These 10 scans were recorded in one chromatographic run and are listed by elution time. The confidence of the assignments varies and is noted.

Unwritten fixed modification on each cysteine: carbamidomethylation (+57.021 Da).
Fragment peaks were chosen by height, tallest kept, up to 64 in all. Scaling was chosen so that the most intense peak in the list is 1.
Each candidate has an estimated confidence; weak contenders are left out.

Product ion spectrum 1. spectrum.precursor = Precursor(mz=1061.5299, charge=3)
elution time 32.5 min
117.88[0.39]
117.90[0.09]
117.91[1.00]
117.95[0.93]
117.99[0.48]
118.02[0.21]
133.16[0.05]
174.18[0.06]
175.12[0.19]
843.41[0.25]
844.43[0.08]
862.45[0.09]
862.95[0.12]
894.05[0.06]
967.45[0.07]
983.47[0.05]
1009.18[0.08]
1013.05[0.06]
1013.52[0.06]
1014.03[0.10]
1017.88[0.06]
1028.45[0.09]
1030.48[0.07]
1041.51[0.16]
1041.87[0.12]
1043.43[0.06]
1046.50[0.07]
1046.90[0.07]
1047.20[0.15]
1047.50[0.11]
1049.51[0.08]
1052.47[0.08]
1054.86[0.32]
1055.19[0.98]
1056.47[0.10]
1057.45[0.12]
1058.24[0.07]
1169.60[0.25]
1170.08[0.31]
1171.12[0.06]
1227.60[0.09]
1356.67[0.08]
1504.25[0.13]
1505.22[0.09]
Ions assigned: -
Best candidate: not identified

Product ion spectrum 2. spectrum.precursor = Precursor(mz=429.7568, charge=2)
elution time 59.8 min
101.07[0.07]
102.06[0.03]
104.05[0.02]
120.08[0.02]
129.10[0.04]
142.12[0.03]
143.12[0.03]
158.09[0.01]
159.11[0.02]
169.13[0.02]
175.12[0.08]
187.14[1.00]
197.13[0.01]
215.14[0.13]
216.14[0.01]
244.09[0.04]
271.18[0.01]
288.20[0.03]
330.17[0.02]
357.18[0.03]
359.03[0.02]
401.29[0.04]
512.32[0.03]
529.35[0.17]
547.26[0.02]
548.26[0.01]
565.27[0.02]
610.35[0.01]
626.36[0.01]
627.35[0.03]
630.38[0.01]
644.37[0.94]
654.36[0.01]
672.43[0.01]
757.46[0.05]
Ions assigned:
101.07	imm. Q
158.09	y1-NH3
175.12	y1
187.14	a2
197.13	b2-H2O
215.14	b2
244.09	int. DQ
271.18	y2-NH3
288.20	y2
330.17	b3
357.18	int. IDQ
401.29	y3
512.32	y4-NH3
529.35	y4
626.36	y5-H2O
627.35	y5-NH3
644.37	y5
757.46	y6
Best candidate: TIDQLLR
P(correct): 95%

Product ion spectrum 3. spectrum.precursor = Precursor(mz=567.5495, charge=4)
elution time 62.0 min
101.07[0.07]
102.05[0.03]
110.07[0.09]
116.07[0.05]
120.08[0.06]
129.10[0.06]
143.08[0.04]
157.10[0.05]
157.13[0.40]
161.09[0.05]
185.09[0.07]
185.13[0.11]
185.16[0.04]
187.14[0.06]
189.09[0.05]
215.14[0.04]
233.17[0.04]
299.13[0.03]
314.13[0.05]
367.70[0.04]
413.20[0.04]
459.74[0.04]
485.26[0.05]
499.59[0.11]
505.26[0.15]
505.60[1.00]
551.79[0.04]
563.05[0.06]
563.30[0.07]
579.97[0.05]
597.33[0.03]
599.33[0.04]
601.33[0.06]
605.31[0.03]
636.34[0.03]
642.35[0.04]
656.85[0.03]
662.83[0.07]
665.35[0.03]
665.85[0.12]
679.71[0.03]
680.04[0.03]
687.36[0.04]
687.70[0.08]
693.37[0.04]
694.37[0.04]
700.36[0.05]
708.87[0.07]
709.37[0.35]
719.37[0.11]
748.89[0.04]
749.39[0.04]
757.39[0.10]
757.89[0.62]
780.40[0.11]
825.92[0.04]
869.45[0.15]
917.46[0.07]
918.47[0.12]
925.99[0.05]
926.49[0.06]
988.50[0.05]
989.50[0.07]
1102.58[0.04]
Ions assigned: -
Best candidate: no reliable match

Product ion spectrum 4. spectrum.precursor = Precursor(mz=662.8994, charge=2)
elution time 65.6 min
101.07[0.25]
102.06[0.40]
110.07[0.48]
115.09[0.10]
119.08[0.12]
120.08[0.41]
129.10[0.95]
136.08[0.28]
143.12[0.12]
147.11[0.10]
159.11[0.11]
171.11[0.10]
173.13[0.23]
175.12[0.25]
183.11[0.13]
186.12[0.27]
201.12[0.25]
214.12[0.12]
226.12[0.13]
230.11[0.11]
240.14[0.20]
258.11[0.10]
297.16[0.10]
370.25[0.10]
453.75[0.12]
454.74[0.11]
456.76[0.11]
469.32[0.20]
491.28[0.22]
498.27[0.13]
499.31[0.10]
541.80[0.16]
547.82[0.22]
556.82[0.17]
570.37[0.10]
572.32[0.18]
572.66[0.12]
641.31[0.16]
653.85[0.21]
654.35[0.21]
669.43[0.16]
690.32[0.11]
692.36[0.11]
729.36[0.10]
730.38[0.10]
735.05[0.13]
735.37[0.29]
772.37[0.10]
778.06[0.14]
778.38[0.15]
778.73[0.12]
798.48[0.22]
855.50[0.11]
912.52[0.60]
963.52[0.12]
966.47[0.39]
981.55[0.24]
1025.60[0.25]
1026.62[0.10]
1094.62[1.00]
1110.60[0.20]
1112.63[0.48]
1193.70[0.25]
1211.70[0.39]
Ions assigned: -
Best candidate: unassigned

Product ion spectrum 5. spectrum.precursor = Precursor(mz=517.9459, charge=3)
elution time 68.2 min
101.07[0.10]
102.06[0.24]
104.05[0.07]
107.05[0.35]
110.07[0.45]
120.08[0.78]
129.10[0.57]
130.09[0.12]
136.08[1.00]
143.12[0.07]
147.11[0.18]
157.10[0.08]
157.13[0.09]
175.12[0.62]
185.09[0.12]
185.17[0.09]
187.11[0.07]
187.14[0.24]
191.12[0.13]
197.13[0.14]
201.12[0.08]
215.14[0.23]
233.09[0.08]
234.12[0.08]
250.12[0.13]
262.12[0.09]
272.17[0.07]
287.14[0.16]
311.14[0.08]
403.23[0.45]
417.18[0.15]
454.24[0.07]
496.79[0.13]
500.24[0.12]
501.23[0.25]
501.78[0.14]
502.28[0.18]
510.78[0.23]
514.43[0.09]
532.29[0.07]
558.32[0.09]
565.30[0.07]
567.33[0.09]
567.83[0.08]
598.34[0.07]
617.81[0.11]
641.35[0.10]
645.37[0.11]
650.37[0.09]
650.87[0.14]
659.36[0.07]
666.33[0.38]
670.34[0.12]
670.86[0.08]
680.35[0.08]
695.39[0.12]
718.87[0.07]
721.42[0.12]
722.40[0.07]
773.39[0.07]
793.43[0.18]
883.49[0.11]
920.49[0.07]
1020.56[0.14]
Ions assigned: -
Best candidate: no confident match

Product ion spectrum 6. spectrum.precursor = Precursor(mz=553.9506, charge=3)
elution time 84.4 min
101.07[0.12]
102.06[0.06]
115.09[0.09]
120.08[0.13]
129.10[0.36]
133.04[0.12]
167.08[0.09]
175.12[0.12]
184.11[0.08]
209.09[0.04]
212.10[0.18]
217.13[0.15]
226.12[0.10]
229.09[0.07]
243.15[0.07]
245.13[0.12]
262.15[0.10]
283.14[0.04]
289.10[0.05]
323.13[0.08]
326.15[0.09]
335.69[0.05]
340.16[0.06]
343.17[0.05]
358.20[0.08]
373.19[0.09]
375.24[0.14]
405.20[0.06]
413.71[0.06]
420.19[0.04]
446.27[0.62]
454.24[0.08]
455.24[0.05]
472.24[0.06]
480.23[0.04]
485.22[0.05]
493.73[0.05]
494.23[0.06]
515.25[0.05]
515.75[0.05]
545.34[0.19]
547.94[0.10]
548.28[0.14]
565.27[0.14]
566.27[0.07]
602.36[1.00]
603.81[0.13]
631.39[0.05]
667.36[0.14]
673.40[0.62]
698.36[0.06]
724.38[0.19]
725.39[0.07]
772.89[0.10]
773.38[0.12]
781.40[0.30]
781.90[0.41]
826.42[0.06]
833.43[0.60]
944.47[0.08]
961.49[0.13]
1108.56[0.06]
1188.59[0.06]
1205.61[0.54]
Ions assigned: -
Best candidate: no reliable match

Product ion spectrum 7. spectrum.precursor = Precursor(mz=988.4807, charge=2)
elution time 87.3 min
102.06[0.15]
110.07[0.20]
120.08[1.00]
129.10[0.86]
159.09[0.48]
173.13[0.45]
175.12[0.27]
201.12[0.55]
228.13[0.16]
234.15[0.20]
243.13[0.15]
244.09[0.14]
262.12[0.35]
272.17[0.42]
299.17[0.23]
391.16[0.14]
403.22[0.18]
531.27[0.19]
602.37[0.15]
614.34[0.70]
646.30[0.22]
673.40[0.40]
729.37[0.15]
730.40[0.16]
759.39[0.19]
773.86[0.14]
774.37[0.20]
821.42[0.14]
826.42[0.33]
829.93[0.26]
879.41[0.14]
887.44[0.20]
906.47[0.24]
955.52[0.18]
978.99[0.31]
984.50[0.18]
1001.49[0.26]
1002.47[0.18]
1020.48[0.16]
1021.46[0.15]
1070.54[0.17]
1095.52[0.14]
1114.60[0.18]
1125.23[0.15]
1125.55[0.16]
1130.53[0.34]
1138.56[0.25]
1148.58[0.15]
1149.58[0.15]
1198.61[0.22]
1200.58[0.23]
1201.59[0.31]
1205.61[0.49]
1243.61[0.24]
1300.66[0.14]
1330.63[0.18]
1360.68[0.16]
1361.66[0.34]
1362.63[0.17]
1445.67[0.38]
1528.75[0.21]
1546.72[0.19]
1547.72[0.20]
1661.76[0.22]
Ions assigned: -
Best candidate: no reliable match

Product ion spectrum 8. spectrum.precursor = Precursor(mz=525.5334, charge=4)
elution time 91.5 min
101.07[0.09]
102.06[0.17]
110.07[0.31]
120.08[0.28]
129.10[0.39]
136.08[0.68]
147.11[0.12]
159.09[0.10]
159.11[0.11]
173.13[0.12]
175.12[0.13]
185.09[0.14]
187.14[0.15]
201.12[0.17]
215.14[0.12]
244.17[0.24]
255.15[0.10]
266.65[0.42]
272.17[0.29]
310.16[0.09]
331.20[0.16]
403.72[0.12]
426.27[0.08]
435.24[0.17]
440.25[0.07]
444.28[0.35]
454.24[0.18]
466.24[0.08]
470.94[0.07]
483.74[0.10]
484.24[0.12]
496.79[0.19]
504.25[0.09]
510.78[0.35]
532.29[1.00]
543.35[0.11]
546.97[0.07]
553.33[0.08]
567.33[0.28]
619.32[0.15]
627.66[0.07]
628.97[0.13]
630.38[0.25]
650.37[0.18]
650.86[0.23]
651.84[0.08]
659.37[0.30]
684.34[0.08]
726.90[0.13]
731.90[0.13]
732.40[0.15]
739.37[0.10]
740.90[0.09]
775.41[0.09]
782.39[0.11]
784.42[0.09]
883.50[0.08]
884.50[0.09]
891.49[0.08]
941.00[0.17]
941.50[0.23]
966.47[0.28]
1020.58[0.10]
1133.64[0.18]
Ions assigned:
110.07	imm. H
136.08	imm. Y
175.12	y1
187.14	a2
215.14	b2
255.15	y2-NH3
266.65	y4²⁺
272.17	y2
310.16	y5²⁺
483.74	y8²⁺
484.24	y8²⁺ iso1
532.29	y4
619.32	y5
650.37	b12-NH3²⁺
650.86	b12-NH3²⁺ iso1
731.90	b13-NH3²⁺
732.40	b13-NH3²⁺ iso1
775.41	b14-NH3²⁺
782.39	y6
966.47	y8
Best candidate: LTLNRNGLHLPSYSPYPR as its M+1 isotope
P(correct): 90%

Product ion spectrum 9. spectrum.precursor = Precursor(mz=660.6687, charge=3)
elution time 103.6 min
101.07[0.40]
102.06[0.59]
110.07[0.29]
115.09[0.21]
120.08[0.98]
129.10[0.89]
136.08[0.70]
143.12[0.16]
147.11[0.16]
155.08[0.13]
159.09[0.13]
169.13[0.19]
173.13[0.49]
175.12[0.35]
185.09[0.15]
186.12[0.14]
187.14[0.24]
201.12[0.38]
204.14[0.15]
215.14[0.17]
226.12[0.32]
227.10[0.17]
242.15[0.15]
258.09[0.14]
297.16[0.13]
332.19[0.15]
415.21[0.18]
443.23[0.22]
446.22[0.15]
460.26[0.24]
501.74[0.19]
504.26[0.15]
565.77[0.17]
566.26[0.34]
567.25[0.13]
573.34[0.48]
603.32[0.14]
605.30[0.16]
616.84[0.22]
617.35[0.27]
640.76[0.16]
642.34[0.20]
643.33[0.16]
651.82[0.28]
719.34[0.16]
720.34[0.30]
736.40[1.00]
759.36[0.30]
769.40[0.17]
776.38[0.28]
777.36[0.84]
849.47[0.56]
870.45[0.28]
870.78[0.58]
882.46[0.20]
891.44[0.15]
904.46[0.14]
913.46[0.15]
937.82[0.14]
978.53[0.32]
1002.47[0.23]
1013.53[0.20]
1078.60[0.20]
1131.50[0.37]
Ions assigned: -
Best candidate: none found

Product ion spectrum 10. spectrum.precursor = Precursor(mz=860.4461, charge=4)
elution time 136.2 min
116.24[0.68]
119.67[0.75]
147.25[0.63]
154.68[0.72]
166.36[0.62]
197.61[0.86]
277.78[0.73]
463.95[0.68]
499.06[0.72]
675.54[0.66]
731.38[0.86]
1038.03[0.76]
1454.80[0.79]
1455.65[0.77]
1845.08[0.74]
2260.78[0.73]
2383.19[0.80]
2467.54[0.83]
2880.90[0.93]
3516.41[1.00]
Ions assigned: -
Best candidate: no peptide assigned

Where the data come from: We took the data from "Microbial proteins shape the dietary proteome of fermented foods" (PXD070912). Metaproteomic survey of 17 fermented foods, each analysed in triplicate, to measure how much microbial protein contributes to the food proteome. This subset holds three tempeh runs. The digestion used trypsin. The instrument in this experiment was Orbitrap Exploris 480; ions were fragmented by HCD.